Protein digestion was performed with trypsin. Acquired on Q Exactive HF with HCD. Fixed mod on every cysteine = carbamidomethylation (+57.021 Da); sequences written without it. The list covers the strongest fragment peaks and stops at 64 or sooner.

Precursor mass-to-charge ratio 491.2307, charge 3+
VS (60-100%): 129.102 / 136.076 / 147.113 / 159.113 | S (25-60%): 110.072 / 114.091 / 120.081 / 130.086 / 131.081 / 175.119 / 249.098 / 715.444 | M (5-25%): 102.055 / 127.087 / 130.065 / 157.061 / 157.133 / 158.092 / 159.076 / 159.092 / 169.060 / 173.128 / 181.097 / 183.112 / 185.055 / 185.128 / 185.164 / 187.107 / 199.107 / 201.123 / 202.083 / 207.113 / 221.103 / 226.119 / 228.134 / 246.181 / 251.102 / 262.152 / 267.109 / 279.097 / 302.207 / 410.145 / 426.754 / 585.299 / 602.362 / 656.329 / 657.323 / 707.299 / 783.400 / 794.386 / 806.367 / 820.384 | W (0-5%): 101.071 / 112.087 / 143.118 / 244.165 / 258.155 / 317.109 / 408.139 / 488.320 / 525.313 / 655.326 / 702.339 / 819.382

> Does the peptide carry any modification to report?
The answer is no.

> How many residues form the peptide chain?
It contains 13 residues.

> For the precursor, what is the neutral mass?
1470.670 Da; that is (m/z − 1.00728) times 3.

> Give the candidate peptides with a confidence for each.
SVSNDWEEHAAVK - 99%

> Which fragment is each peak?
y3++	159.11
y1-H2O+	129.10
y1+	147.11
y1-NH3+	130.09
H immonium	110.07
W immonium	159.09
y2+	246.18
b2+	187.11
E immonium	102.06
y7+	783.40
SND internal	317.11
y5+	525.31

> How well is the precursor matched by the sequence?
Calculated m/z 491.2319 implies an error of -2.5 ppm.

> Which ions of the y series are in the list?
y1, y2, y3, y5 and y7.